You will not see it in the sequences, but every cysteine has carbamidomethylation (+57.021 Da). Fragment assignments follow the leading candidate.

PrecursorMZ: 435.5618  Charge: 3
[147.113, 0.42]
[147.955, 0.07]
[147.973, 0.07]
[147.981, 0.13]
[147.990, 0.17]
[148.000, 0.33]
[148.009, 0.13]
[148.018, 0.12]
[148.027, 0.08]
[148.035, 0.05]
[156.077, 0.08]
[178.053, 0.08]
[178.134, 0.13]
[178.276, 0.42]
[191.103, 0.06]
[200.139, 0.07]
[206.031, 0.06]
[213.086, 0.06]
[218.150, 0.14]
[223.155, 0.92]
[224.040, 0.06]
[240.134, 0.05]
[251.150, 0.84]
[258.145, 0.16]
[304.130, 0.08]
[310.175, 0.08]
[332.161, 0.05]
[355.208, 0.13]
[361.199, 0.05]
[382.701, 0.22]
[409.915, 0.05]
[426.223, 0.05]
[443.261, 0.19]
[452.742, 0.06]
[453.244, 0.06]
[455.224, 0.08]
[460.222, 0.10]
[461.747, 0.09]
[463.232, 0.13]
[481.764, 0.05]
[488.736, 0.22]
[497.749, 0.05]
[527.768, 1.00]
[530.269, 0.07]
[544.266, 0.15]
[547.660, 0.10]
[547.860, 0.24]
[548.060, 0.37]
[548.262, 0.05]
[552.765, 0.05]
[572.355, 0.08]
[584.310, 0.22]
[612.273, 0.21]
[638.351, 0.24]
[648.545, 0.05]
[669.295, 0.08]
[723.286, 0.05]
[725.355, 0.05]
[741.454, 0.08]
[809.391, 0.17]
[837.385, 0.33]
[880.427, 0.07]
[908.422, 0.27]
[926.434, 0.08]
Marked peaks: y10^2+ (527.768) | a2 (223.155) | b2 (251.150) | y1 (147.113) | y11^2+ (584.310) | PDRQD internal (612.273) | y5 (443.261) | b10^2+ (544.266) | y2 (218.150) | b4 (463.232) | b8^2+ (460.222) | PDRQDG internal (669.295) | y2-H2O (200.139) | PD internal (213.086) | PAA internal (240.134)
Matches:
1. HLPDRQDGPAAK [0.99]
Calculated monoisotopic mass: 1303.6633 Da; Mass error: +0.2 ppm; Protein: G-patch domain and KOW motifs-containing protein (GPKOW, Q92917); Measured neutral mass: 1303.664 Da; Stretches of unproven order: P3-D4, R5-D7, P9-A10

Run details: Species listed for the study: Homo sapiens and Mus musculus. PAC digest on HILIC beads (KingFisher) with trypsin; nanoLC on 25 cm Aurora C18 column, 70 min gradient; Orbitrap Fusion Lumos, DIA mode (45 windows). Experimental condition: genotype: JMJD5 catalytically dead mutant. Digested with trypsin. The fragmentation method was HCD, and the measurements were made on Orbitrap Fusion Lumos.